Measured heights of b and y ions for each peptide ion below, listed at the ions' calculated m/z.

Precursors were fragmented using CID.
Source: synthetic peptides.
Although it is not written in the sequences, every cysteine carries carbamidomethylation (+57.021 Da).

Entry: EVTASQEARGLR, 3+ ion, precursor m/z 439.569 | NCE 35
<peaks>
229.118 [20] [b(2)]
251.166 [20] [y(4)++]
286.685 [90] [y(5)++]
351.206 [70] [y(6)++]
401.203 [10] [b(4)]
415.236 [180] [y(7)++]
458.752 [999] [y(8)++]
494.270 [310] [y(9)++]
501.326 [40] [y(4)]
544.794 [240] [y(10)++]
571.794 [60] [b(11)++]
572.363 [30] [y(5)]
745.336 [40] [b(7)]
</peaks>

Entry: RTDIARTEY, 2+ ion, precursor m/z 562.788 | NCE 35
<peaks>
182.081 [60] [y(1)]
258.156 [60] [b(2)]
284.640 [40] [y(4)++]
311.124 [20] [y(2)]
357.206 [240] [b(6)++]
373.183 [879] [b(3)]
407.730 [120] [b(7)++]
472.251 [599] [b(8)++]
486.267 [120] [b(4)]
557.304 [40] [b(5)]
639.310 [80] [y(5)]
752.394 [999] [y(6)]
867.421 [120] [y(7)]
968.468 [160] [y(8)]
</peaks>

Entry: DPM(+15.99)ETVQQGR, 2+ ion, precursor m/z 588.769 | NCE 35
<peaks>
175.119 [64] [y(1)]
213.087 [32] [b(2)]
232.140 [204] [y(2)]
360.122 [430] [b(3)]
409.212 [21] [y(7)++]
482.729 [709] [y(8)++]
488.258 [591] [y(4)]
489.165 [559] [b(4)]
531.256 [999] [y(9)++]
688.374 [601] [y(6)]
689.281 [344] [b(6)]
817.340 [548] [b(7)]
945.398 [172] [b(8)]
964.452 [107] [y(8)]
1002.420 [43] [b(9)]
</peaks>

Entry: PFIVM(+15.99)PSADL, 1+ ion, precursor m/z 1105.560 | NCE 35
<peaks>
358.213 [60] [b(3)]
457.281 [60] [b(4)]
502.251 [480] [y(5)]
604.316 [929] [b(5)]
649.286 [300] [y(6)]
701.369 [50] [b(6)]
748.355 [160] [y(7)]
788.401 [110] [b(7)]
859.438 [490] [b(8)]
861.439 [70] [y(8)]
974.465 [999] [b(9)]
1008.507 [50] [y(9)]
</peaks>

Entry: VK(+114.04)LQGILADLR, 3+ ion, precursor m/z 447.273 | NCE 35
<peaks>
237.637 [20] [y(4)++]
288.203 [140] [y(2)]
292.182 [40] [b(4)++]
294.179 [599] [y(5)++]
320.692 [20] [b(5)++]
342.214 [20] [b(2)]
350.721 [40] [y(6)++]
377.235 [889] [b(6)++]
379.232 [20] [y(7)++]
403.230 [290] [y(3)]
433.777 [719] [b(7)++]
455.298 [60] [b(3)]
469.295 [240] [b(8)++]
474.267 [869] [y(4)]
499.803 [20] [y(9)++]
526.809 [50] [b(9)++]
583.356 [60] [b(4)]
587.351 [999] [y(5)]
640.378 [170] [b(5)]
753.462 [380] [b(6)]
757.457 [20] [y(7)]
</peaks>

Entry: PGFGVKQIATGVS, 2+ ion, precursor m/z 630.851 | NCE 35
<peaks>
262.140 [38] [y(3)]
293.671 [58] [b(6)++]
302.150 [58] [b(3)]
359.171 [58] [b(4)]
363.187 [96] [y(4)]
434.225 [115] [y(5)]
449.761 [38] [b(9)++]
451.769 [77] [y(9)++]
458.240 [672] [b(5)]
480.280 [38] [y(10)++]
500.285 [115] [b(10)++]
528.795 [500] [b(11)++]
547.309 [230] [y(6)]
553.814 [115] [y(11)++]
578.330 [999] [b(12)++]
582.325 [211] [y(12)++]
586.335 [442] [b(6)]
675.367 [96] [y(7)]
714.393 [135] [b(7)]
803.462 [154] [y(8)]
827.477 [327] [b(8)]
898.515 [461] [b(9)]
902.531 [38] [y(9)]
959.552 [38] [y(10)]
999.562 [288] [b(10)]
1056.584 [154] [b(11)]
1163.642 [19] [y(12)]
</peaks>

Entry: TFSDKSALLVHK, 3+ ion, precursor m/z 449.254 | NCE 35
<peaks>
249.123 [100] [b(2)]
284.172 [10] [y(2)]
305.208 [20] [y(5)++]
383.240 [50] [y(3)]
384.242 [20] [y(7)++]
425.719 [10] [b(8)++]
496.324 [60] [y(4)]
505.803 [20] [y(9)++]
531.795 [10] [b(10)++]
549.319 [999] [y(10)++]
600.325 [40] [b(11)++]
609.408 [50] [y(5)]
622.854 [80] [y(11)++]
737.346 [20] [b(7)]
767.477 [20] [y(7)]
850.430 [20] [b(8)]
</peaks>

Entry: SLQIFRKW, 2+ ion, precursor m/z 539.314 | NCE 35
<peaks>
201.123 [189] [b(2)]
205.097 [729] [y(1)]
318.684 [54] [y(4)++]
329.182 [243] [b(3)]
333.192 [135] [y(2)]
375.227 [54] [y(5)++]
437.269 [243] [b(7)++]
439.256 [810] [y(6)++]
442.266 [162] [b(4)]
489.293 [270] [y(3)]
495.798 [270] [y(7)++]
589.334 [54] [b(5)]
636.362 [702] [y(4)]
745.436 [216] [b(6)]
749.446 [729] [y(5)]
873.531 [999] [b(7)]
877.504 [486] [y(6)]
</peaks>

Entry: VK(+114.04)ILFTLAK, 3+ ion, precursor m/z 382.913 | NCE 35
<peaks>
147.113 [110] [y(1)]
166.121 [20] [y(3)++]
171.610 [70] [b(2)++]
216.644 [330] [y(4)++]
218.150 [130] [y(2)]
228.152 [100] [b(3)++]
284.694 [579] [b(4)++]
290.179 [480] [y(5)++]
331.234 [410] [y(3)]
342.214 [280] [b(2)]
346.721 [230] [y(6)++]
358.229 [869] [b(5)++]
403.263 [250] [y(7)++]
408.753 [360] [b(6)++]
432.282 [999] [y(4)]
455.298 [320] [b(3)]
465.295 [50] [b(7)++]
500.813 [60] [b(8)++]
524.332 [40] [y(8)++]
568.382 [380] [b(4)]
579.350 [889] [y(5)]
692.434 [80] [y(6)]
715.450 [160] [b(5)]
816.498 [10] [b(6)]
</peaks>